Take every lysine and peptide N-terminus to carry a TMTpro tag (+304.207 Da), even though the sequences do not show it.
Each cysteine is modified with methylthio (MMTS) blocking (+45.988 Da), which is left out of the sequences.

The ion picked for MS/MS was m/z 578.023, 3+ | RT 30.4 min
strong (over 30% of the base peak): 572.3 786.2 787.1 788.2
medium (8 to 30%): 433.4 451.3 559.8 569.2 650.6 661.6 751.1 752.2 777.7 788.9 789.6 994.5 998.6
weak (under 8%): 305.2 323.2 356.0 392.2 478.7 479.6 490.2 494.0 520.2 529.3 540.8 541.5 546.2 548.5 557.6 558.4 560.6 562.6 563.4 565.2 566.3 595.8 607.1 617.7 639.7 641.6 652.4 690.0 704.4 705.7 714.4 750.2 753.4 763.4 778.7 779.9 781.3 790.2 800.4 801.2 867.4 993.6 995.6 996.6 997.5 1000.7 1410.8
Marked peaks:
433.4: b1 or b2++
451.3: y1
540.8: b4++
565.2: y2
572.3: precursor-H2O+++
650.6: y6++
652.4: y3
867.4: y5
ID: QKNTSNK
Assignment confidence: very likely, 90%
Modified residues: only the fixed ones
From protein: Protein ELYS (AHCTF1, Q8WYP5)
Position in protein: 2162-2168
Organism: Homo sapiens

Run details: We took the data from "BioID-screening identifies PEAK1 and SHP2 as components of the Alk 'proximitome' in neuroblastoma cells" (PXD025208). The sample was taken from Homo sapiens. The sample: strain: neuroblastoma cell line expressing inducible ALK-BirA*; material: cells; extract: streptavidin pull-down of biotinylated proteins. The proteins had been digested by trypsin. Fragmentation was carried out by CID, with Orbitrap Fusion Lumos as the instrument. MS2 resolution: low (0.5 m/z tolerance).